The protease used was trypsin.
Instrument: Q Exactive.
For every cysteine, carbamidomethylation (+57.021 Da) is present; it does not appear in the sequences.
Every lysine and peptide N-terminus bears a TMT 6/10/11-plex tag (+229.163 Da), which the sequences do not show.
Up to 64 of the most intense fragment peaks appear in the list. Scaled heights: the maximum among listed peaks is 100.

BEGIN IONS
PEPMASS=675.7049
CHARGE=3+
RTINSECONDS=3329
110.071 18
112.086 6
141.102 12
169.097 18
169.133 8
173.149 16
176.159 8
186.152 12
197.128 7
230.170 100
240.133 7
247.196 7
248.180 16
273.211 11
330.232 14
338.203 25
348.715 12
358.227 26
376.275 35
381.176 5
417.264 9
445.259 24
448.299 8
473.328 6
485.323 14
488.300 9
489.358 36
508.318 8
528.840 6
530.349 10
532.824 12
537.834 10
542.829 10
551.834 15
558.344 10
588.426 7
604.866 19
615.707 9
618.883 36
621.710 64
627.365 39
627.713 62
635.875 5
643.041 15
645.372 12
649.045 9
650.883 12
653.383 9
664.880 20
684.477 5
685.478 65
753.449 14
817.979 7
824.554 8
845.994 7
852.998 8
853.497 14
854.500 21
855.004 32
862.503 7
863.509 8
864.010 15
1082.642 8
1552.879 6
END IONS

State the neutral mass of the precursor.
It is 2024.093 Da, since (m/z − 1.00728) × 3 gives that value.

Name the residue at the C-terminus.
Lysine (K)

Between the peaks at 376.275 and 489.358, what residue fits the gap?
The gap amounts to 113.083; the matching residue is leucine or isoleucine (L/I) at residue mass 113.084.

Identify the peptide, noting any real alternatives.
QSLS(ph)PM(ox)SQRPVLK
Certainty: firm
Other possibilities: none in contention

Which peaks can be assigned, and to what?
376.275 y1
489.358 y2
588.426 y3
685.478 y4
485.323 y6++
528.840 y7++
650.883 y9++
358.227 b1
445.259 b2
558.344 b3
824.554 y5-NH3
618.883 y9-CH4SO++
627.365 b4-H3PO4
330.232 a1
417.264 a2
530.349 a3
643.041 precursor-H3PO4+++
112.086 R-NH3 immonium
230.170 tag ion

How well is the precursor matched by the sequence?
That is an error of +1.6 ppm, since the calculated m/z is 675.7038.

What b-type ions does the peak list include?
b1, b2 and b3.

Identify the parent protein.
Protein diaphanous homolog 3 (DIAPH3, Q9NSV4), residues 1090 to 1102.

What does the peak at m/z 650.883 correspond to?
The peak at m/z 650.883 is assigned to y9++, which represents the last 9 residues (PMSQRPVLK), charge 2+.